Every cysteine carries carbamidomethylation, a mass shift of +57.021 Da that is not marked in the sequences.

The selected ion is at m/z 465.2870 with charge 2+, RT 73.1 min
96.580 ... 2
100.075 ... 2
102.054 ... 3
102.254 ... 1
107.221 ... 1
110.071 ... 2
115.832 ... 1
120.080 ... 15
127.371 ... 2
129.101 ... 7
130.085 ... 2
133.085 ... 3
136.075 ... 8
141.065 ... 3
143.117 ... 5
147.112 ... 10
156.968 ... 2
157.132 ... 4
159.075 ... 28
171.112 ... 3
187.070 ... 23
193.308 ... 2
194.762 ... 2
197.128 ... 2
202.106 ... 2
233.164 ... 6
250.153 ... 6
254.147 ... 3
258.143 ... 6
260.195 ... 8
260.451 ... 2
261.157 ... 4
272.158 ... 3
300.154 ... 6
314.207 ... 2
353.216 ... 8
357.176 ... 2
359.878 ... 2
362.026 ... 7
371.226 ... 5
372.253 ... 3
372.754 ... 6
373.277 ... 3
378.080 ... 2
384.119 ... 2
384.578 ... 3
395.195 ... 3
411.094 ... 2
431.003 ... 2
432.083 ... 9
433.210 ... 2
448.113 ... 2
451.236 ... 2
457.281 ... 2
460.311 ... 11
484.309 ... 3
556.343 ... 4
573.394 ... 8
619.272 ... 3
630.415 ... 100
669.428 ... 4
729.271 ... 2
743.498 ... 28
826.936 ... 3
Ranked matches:
  DAIGISLLK, confident, 99%
Mods: none; Molecular formula: C42H76N10O13; Monoisotopic mass: 928.5593 Da; Error: +0.1 ppm; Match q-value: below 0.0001; Precursor neutral mass: 928.559 Da
Identified fragments:
m/z 630.415: y6
m/z 743.498: y7
m/z 159.075: a2
m/z 187.070: b2
m/z 460.311: y4
m/z 147.112: y1
m/z 260.195: y2
m/z 573.394: y5
m/z 129.101: y1-H2O
m/z 258.143: GIS internal
m/z 300.154: b3
m/z 371.226: IGIS internal
m/z 143.117: IG-CO internal
m/z 171.112: IG internal
m/z 372.253: y7^2
m/z 373.277: y3
m/z 272.158: a3
m/z 357.176: b4
m/z 314.207: ISL internal
m/z 130.085: y1-NH3

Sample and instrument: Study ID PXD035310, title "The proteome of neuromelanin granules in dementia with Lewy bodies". Sample origin: Homo sapiens. Enzyme used for proteolysis: trypsin. The fragmentation method was HCD, and the measurements were made on Orbitrap Fusion Lumos.